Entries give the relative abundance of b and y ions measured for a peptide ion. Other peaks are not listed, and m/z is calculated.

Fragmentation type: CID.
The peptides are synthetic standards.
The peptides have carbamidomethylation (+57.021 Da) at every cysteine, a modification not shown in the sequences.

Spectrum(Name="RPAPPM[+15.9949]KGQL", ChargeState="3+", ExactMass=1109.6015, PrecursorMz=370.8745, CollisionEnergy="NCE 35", ions={132.102: (5, "y1"), 211.629: (9, "b4 2+"), 223.142: (6, "y4 2+"), 254.161: (62, "b2"), 260.156: (4, "b5 2+"), 260.160: (4, "y2"), 317.182: (1, "y3"), 325.198: (28, "b3"), 333.673: (7, "b6 2+"), 345.186: (5, "y6 2+"), 393.713: (16, "y7 2+"), 397.721: (2, "b7 2+"), 422.251: (5, "b4"), 426.231: (2, "b8 2+"), 429.231: (100, "y8 2+"), 445.277: (4, "y4"), 477.758: (1, "y9 2+"), 490.261: (50, "b9 2+"), 592.312: (5, "y5"), 666.339: (1, "b6"), 689.365: (15, "y6"), 851.456: (1, "b8")})

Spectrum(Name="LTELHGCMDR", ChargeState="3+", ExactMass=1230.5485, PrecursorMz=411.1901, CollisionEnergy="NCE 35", ions={175.119: (4, "y1"), 211.097: (1, "y3 2+"), 215.139: (21, "b2"), 290.146: (1, "y2"), 291.112: (1, "y4 2+"), 319.623: (2, "y5 2+"), 326.177: (8, "b6 2+"), 344.182: (2, "b3"), 388.152: (15, "y6 2+"), 421.186: (2, "y3"), 444.694: (25, "y7 2+"), 457.266: (1, "b4"), 509.216: (100, "y8 2+"), 529.226: (9, "b9 2+"), 559.740: (92, "y9 2+"), 581.217: (2, "y4"), 594.325: (1, "b5"), 638.238: (4, "y5"), 651.346: (2, "b6"), 775.297: (1, "y6"), 888.381: (1, "y7")})

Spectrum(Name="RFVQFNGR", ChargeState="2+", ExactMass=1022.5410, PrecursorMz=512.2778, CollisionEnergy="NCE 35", ions={175.119: (16, "y1"), 232.140: (9, "y2"), 247.130: (2, "y4 2+"), 266.156: (1, "b4 2+"), 304.177: (19, "b2"), 311.159: (3, "y5 2+"), 346.183: (6, "y3"), 403.245: (30, "b3"), 425.222: (9, "b7 2+"), 434.227: (2, "y7 2+"), 493.252: (23, "y4"), 531.304: (46, "b4"), 621.310: (20, "y5"), 678.372: (30, "b5"), 720.379: (57, "y6"), 792.415: (31, "b6"), 849.437: (41, "b7"), 867.447: (100, "y7")})

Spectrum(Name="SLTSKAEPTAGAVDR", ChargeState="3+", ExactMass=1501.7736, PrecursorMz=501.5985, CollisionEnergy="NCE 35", ions={175.119: (2, "y1"), 195.111: (1, "y3 2+"), 201.123: (13, "b2"), 230.629: (1, "y4 2+"), 259.140: (1, "y5 2+"), 259.153: (1, "b5 2+"), 290.146: (3, "y2"), 294.659: (8, "y6 2+"), 294.671: (8, "b6 2+"), 302.171: (2, "b3"), 345.182: (1, "y7 2+"), 359.193: (1, "b7 2+"), 389.203: (14, "b4"), 389.214: (14, "y3"), 393.709: (17, "y8 2+"), 407.719: (1, "b8 2+"), 458.230: (13, "y9 2+"), 458.243: (13, "b9 2+"), 460.251: (8, "y4"), 493.749: (36, "y10 2+"), 493.761: (36, "b10 2+"), 517.273: (47, "y5"), 517.298: (47, "b5"), 522.272: (9, "b11 2+"), 557.791: (15, "b12 2+"), 557.796: (15, "y11 2+"), 588.310: (13, "y6"), 588.335: (13, "b6"), 601.312: (6, "y12 2+"), 607.325: (2, "b13 2+"), 651.836: (100, "y13 2+"), 664.838: (1, "b14 2+"), 689.358: (1, "y7"), 708.378: (1, "y14 2+"), 717.378: (11, "b7"), 786.410: (2, "y8"), 814.430: (1, "b8"), 915.453: (3, "y9"), 915.478: (3, "b9"), 986.490: (1, "y10"), 986.515: (1, "b10"), 1043.537: (1, "b11")})

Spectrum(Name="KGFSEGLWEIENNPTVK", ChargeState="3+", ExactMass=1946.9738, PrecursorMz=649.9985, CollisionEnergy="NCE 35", ions={186.124: (1, "b2"), 246.181: (4, "y2"), 279.666: (1, "y5 2+"), 333.192: (1, "b3"), 336.687: (1, "y6 2+"), 347.229: (5, "y3"), 360.190: (1, "b7 2+"), 401.209: (7, "y7 2+"), 420.224: (2, "b4"), 444.282: (74, "y4"), 453.229: (11, "b8 2+"), 457.751: (27, "y8 2+"), 517.751: (34, "b9 2+"), 522.272: (11, "y9 2+"), 549.267: (8, "b5"), 558.325: (32, "y5"), 574.293: (74, "b10 2+"), 606.288: (10, "b6"), 615.312: (8, "y10 2+"), 638.814: (60, "b11 2+"), 672.367: (88, "y6"), 695.836: (28, "b12 2+"), 700.364: (1, "y12 2+"), 719.372: (36, "b7"), 752.857: (97, "b13 2+"), 764.886: (1, "y13 2+"), 801.383: (100, "b14 2+"), 801.410: (100, "y7"), 808.402: (1, "y14 2+"), 851.907: (16, "b15 2+"), 881.936: (1, "y15 2+"), 901.441: (80, "b16 2+"), 905.452: (27, "b8"), 910.447: (2, "y16 2+"), 914.494: (31, "y8"), 1034.494: (66, "b9"), 1043.537: (6, "y9"), 1147.578: (11, "b10"), 1229.616: (1, "y10"), 1276.621: (2, "b11"), 1342.700: (1, "y11"), 1390.664: (1, "b12"), 1504.707: (1, "b13")})